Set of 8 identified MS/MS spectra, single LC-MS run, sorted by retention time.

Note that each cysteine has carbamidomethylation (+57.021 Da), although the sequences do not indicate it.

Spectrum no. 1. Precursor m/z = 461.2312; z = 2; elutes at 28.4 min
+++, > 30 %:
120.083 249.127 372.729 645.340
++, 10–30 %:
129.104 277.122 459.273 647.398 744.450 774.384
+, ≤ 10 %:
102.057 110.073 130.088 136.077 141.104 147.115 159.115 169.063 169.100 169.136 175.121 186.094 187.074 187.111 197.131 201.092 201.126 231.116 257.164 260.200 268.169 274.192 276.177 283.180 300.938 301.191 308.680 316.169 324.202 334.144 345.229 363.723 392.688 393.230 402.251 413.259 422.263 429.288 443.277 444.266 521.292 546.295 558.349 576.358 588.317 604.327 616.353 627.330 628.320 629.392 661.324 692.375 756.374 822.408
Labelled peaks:
175.121,y1
274.192,y2
345.229,y3
402.251,y4
459.273,y5
588.317,y6
645.340,y7
774.384,y8
277.122,b2
334.144,b3
257.164,y2-NH3
627.330,y7-H2O
628.320,y7-NH3
756.374,y8-H2O
249.127,a2
169.063,internal EG-H2O
187.074,internal EG
102.057,immonium E
120.083,immonium F
Peptide: FEGEGGAVR, secure
PTMs: none
Theoretical neutral mass: 920.4352 Da
Mass error: +13.7 ppm
Taxon: Carnobacterium maltaromaticum
Precursor neutral mass: 920.448 Da

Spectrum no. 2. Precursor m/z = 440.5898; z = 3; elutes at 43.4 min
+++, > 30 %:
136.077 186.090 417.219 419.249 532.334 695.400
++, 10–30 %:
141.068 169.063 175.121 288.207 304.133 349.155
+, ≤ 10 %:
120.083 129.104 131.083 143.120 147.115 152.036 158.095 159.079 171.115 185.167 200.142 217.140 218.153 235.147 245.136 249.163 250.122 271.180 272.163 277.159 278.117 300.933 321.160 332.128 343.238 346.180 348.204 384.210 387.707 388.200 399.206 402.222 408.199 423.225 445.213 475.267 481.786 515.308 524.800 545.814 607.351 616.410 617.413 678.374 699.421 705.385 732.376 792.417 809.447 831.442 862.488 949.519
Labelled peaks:
147.115,y1
218.153,y2
699.421,y6
862.488,y7
949.519,y8
475.267,y8++
524.800,y9++
159.079,b2
272.163,b3
129.104,y1-H2O
200.142,y2-H2O
141.068,b2-H2O
131.083,a2
136.077,immonium Y
Peptide: TGLVSYLRPDAK, probable
PTMs: none
Theoretical neutral mass: 1318.7245 Da
Mass error: +17.5 ppm
Taxon: Carnobacterium maltaromaticum
Precursor neutral mass: 1318.748 Da
Likely interfering peptide: ANYIMLR/2 at m/z 440.75, with y1 175.121, b2 186.090, y2 288.207, b3 349.155, y3 419.249, y4 532.334, y5 695.400, y6 809.447

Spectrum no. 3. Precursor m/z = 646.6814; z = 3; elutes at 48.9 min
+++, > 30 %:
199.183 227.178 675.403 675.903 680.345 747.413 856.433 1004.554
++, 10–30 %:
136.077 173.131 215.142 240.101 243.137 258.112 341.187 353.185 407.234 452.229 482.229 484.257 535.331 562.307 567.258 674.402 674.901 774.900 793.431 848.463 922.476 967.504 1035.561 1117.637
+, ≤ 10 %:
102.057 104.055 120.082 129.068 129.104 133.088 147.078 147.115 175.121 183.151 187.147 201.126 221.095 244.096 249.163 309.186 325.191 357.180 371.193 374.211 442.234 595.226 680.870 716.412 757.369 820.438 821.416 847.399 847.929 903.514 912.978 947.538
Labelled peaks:
147.115,y1
407.234,y3
535.331,y4
747.413,y6
374.211,y6++
848.463,y7
947.538,y8
1004.554,y9
1117.637,y10
680.870,y12++
774.900,y14++
856.433,y15++
912.978,y16++
227.178,b2
129.104,y1-H2O
147.078,y2-NH3++
199.183,a2
341.187,internal PDK
357.180,internal NEL
442.234,internal TPDK
102.057,immonium E
104.055,immonium M
136.077,immonium Y
Peptide: ILYGMNELGVTPDKPYK, secure
PTMs: none
Theoretical neutral mass: 1936.9968 Da
Mass error: +13.2 ppm
Taxon: Carnobacterium maltaromaticum
Precursor neutral mass: 1937.022 Da
Likely interfering peptide: EQLEILDYNR/2 at m/z 646.84, with y1 175.121, b2 258.112, y3 452.229, y4 567.258, y5 680.345, y6 793.431, y7 922.476, y8 1035.561

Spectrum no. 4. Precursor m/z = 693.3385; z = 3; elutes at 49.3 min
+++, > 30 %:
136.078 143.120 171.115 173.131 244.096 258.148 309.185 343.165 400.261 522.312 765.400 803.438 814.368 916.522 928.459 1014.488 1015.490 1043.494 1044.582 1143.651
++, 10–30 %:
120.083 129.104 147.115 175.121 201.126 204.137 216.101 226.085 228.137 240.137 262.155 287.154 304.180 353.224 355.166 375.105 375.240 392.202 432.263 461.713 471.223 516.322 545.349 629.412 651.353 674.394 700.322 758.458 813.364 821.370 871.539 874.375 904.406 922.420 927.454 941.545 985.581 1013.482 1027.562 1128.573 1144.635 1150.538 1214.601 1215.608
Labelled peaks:
175.121,y1
262.155,y2
375.240,y3
522.312,y4
651.353,y5
765.400,y6
928.459,y7
1043.494,y8
304.180,b2
821.370,b7
922.420,b8
461.713,b8++
1150.538,b10
287.154,b2-NH3
904.406,b8-H2O
120.083,immonium F
136.078,immonium Y
Peptide: FRPM(ox)TGDTLDYNEFISR, secure
PTMs: oxidation on M4
Theoretical neutral mass: 2076.9575 Da
Mass error: +17.4 ppm
Taxon: Carnobacterium maltaromaticum
Precursor neutral mass: 2076.994 Da
Likely interfering peptide: GISLSLNSGYNMK/2 at m/z 692.36, with y1 147.115, b2 171.115, b3 258.148, y3 392.202, y7 813.364, y9 1013.482

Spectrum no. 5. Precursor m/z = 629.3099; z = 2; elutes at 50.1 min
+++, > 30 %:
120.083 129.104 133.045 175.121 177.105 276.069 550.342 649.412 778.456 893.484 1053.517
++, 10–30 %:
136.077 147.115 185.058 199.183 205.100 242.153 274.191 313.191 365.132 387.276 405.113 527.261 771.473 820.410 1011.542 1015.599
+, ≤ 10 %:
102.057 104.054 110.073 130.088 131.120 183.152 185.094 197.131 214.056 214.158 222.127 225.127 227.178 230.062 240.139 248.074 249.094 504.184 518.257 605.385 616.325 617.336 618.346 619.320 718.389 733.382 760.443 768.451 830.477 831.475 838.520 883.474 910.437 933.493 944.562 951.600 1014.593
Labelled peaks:
175.121,y1
274.191,y2
387.276,y3
550.342,y4
649.412,y5
778.456,y6
893.484,y7
1053.517,y8
527.261,y8++
205.100,b2
365.132,b3
760.443,y6-H2O
518.257,y8-H2O++
177.105,a2
248.074,internal CD-CO
276.069,internal CD
405.113,internal CDE
504.184,internal CDEV
102.057,immonium E
120.083,immonium F
133.045,immonium C(cam)
136.077,immonium Y
Peptide: GFCDEVYLVR, secure
PTMs: only the fixed ones
Theoretical neutral mass: 1256.5860 Da
Mass error: +15.3 ppm
Taxon: Carnobacterium maltaromaticum
Precursor neutral mass: 1256.605 Da

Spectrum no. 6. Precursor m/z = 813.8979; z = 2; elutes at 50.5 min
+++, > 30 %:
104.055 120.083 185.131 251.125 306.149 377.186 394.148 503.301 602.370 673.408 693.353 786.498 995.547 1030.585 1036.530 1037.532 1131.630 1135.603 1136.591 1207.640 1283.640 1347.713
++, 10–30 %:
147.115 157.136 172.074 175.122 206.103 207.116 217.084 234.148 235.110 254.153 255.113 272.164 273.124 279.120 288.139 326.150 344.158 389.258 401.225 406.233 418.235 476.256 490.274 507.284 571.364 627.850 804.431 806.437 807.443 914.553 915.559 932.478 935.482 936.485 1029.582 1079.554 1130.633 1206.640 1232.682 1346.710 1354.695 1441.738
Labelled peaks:
147.115,y1
418.235,y4
932.478,y9
1079.554,y10
1136.591,y11
1283.640,y12
1354.695,y13
172.074,b2
273.124,b3
344.158,b4
255.113,b3-H2O
326.150,b4-H2O
120.083,immonium F
Peptide: GNTAFGFNATDIAEAK, probable
PTMs: none
Theoretical neutral mass: 1625.7686 Da
Mass error: +7.8 ppm
Taxon: Carnobacterium maltaromaticum
Precursor neutral mass: 1625.781 Da
Likely interfering peptide: MFDTTDQLAVNTIR/2 at m/z 812.92, with y1 175.122, b2 279.120, y3 389.258, b3 394.148, y4 503.301, y5 602.370, y6 673.408, y7 786.498, y8 914.553, y9 1029.582, y10 1130.633, y12 1346.710

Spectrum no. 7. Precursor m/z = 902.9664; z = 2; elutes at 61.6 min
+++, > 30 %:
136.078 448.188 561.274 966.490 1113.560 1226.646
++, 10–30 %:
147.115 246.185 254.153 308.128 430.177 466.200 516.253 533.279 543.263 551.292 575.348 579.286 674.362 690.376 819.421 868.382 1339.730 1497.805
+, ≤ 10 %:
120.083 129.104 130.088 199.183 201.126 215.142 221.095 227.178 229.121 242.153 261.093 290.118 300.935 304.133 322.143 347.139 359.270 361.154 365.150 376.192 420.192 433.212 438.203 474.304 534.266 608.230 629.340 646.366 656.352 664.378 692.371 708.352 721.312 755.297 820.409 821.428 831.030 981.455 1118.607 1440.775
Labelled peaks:
147.115,y1
246.185,y2
359.270,y3
575.348,y5
690.376,y6
819.421,y7
966.490,y8
1113.560,y9
1226.646,y10
1339.730,y11
1440.775,y12
1497.805,y13
308.128,b3
365.150,b4
466.200,b5
579.286,b6
692.371,b7
129.104,y1-H2O
130.088,y1-NH3
290.118,b3-H2O
347.139,b4-H2O
448.188,b5-H2O
561.274,b6-H2O
674.362,b7-H2O
821.428,b8-H2O
438.203,a5
551.292,a6
664.378,a7
199.183,internal IL-CO
201.126,internal DI-CO
215.142,internal TI
221.095,internal GY
227.178,internal IL
229.121,internal DI
304.133,internal YGT-H2O
322.143,internal YGT
120.083,immonium F
136.078,immonium Y
Peptide: SGYGTILFFEDTDIVK, secure
PTMs: none
Theoretical neutral mass: 1803.8931 Da
Mass error: +13.9 ppm
Taxon: Carnobacterium maltaromaticum
Precursor neutral mass: 1803.918 Da

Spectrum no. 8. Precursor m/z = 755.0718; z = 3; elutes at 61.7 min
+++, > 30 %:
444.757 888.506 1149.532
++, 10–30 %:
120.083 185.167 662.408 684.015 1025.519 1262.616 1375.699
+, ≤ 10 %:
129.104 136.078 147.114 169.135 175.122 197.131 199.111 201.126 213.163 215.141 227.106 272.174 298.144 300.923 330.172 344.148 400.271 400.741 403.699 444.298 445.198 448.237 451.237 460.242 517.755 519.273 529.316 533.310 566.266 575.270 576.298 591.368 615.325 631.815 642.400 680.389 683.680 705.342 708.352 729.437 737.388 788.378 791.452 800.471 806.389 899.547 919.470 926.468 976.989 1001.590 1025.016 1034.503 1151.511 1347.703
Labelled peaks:
175.122,y1
444.298,y4
591.368,y5
662.408,y6
791.452,y7
888.506,y8
444.757,y8++
1001.590,y9
448.237,b3
519.273,b4
576.298,b5
705.342,b6
806.389,b7
403.699,b7++
919.470,b8
460.242,b8++
1034.503,b9
517.755,b9++
1149.532,b10
575.270,b10++
1262.616,b11
631.815,b11++
1375.699,b12
788.378,b7-H2O
451.237,b8-H2O++
566.266,b10-H2O++
1347.703,a12
197.131,internal TL-H2O
199.111,internal PE-CO
215.141,internal TL
227.106,internal PE
298.144,internal PEA
330.172,internal TLD
344.148,internal LDD
445.198,internal TLDD
615.325,internal PEAFAV
120.083,immonium F
136.078,immonium Y
Peptide: RYQAGETLDDLLPEAFAVVR, secure
PTMs: none
Theoretical neutral mass: 2262.1644 Da
Mass error: +12.9 ppm
Precursor neutral mass: 2262.194 Da

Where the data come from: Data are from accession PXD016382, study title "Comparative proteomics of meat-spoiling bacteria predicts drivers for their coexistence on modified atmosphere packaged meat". Sample conditions: material: bacterial cells; medium: meat simulation medium; time: exponential growth phase. Digestion enzyme: trypsin. Acquisition details: instrument Q Exactive HF-X, fragmentation HCD.